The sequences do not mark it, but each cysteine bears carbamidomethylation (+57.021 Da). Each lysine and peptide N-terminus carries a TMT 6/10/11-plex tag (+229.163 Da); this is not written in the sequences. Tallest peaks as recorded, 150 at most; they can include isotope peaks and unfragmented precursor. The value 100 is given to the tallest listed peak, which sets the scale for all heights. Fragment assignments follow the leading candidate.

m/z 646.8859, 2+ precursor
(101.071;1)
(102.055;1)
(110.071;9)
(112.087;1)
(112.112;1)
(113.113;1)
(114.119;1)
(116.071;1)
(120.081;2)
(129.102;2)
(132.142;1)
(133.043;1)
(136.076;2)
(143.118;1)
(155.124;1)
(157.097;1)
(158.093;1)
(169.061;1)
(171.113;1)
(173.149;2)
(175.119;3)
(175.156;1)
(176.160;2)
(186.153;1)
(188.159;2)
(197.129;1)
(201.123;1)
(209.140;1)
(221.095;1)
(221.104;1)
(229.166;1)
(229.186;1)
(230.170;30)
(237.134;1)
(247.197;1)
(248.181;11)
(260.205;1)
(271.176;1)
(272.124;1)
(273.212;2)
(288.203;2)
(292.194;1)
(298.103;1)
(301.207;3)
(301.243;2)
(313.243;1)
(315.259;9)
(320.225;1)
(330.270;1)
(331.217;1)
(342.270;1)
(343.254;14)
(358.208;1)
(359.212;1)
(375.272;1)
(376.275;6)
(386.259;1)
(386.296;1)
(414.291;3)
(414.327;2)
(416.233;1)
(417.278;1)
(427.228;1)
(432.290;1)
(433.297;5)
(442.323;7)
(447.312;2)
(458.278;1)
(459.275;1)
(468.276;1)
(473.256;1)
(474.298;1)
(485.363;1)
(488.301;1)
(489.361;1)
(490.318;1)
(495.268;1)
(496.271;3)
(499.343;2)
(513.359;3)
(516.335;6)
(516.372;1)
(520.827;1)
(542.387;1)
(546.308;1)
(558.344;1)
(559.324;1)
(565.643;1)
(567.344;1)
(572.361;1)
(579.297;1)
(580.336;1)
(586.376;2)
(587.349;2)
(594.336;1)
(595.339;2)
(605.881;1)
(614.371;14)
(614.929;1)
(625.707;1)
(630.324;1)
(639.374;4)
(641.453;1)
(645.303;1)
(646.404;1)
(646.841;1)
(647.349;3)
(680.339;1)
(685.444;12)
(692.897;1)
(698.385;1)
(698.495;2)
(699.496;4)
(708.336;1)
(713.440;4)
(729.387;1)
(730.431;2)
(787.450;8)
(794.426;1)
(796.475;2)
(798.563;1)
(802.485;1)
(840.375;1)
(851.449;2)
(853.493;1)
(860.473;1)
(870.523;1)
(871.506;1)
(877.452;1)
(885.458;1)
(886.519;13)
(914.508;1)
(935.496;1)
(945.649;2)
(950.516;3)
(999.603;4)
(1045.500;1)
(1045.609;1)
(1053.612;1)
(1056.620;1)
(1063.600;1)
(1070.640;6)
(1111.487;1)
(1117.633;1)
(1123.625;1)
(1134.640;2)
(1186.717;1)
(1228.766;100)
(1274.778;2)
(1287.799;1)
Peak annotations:
* 230.170 = intact tag
* 614.371 = b4
* 343.254 = b1
* 886.519 = y7-CH4SO
* 685.444 = a5
* 315.259 = a1
* 787.450 = y6-CH4SO
* 442.323 = b2
* 516.335 = y3-CH4SO
* 376.275 = y1
* 433.297 = y2
* 713.440 = b5
* 950.516 = y7
* 586.376 = a4
* 414.327 = a2
* 796.475 = b6-CH4SO
* 499.343 = b3
* 730.431 = y5-CH4SO
* 851.449 = y6
* 580.336 = y3
* 853.493 = b7-CH4SO
* 272.124 = int. VGD
* 860.473 = b6
* 794.426 = y5
First choice: IVGDVM[Oxidation]GK
Est. probability: 0.99
Mods: oxidation on M6
Calculated mass: 1291.7576 Da
Matched intensity: 37%
Bond coverage: 7 of 7
Order not shown by the fragments: none

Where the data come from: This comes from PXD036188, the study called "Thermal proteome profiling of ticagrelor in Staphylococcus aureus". The sample was taken from Staphylococcus aureus. Conditions of this sample: tmt mix: ticagrelor doses and temperatures (2D thermal proteome profiling). Proteolysis was carried out with trypsin. The mass spectrometer used for acquisition was Q Exactive.